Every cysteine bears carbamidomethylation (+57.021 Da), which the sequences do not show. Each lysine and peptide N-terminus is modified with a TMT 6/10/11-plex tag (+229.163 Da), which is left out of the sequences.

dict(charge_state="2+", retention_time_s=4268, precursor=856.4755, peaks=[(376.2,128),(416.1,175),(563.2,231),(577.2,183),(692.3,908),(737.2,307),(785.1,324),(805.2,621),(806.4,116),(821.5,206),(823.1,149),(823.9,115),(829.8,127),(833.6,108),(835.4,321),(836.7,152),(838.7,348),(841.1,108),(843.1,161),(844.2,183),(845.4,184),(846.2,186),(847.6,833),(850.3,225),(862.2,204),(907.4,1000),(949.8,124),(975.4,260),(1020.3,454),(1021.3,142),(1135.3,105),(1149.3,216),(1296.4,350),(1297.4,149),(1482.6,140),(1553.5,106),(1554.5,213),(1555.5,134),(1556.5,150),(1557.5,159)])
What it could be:
- SVFEIGLCSNK | 99%
Modified residues: only the fixed ones
Chemical formula: C70[13C]8H128N16[15N]2O22S
Precursor error: -0.9 ppm
Share of listed intensity explained: 65%
Organism: Mus musculus
Fragment matches:
376.2: y1
577.2: y3
737.2: y4
850.3: y5
907.4: y6
1020.3: y7
1149.3: y8
1296.4: y9
416.1: b2
563.2: b3
692.3: b4
805.2: b5
862.2: b6
975.4: b7
1135.3: b8
844.2: b6-H2O
847.6: prec-H2O++
1021.3: y7 isotope
1297.4: y9 isotope

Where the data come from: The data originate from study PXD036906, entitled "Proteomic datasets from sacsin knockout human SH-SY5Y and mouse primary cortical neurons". Material from Mus musculus was analysed. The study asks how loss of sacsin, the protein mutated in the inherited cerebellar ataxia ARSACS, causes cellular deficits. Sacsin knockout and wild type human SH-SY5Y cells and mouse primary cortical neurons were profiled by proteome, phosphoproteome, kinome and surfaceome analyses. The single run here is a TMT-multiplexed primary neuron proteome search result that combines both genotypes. Digestion protease: trypsin. Fragmentation: CID. Fragment tolerance: 0.5 m/z.